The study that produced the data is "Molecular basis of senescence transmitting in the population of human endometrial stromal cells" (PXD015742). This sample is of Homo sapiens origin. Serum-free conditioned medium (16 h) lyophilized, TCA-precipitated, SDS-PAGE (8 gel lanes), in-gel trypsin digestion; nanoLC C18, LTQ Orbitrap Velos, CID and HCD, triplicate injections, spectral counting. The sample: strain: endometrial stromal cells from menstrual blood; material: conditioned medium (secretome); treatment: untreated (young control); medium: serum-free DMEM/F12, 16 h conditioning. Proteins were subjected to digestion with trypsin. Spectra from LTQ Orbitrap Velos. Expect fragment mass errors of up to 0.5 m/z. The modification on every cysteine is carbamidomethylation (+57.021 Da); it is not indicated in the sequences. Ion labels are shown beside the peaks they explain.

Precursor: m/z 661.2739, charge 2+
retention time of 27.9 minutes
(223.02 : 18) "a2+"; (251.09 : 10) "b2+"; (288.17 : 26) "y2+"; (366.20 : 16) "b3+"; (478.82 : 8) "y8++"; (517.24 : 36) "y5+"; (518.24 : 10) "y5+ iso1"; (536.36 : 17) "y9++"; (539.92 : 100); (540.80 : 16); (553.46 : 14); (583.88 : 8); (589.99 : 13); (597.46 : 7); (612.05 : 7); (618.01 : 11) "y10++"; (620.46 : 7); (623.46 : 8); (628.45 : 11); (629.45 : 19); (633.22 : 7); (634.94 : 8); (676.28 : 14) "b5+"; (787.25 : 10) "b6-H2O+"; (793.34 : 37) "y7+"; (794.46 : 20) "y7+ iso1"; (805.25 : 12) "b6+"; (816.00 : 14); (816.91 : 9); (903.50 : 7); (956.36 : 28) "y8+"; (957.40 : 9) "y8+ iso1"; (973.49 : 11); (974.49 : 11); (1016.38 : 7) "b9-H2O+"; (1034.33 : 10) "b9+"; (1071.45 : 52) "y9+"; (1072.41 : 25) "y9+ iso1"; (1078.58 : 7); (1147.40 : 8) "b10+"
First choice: SYDYM(+15.99)EGGDIR
Match confidence: 0.99
Calculated mass: 1320.5292 Da
Explained intensity: 57%
Cleavages seen: 8 of 10
Protein's organism: Homo sapiens
Measured neutral mass: 1320.533 Da
Residues whose order the peaks leave open: G7-D9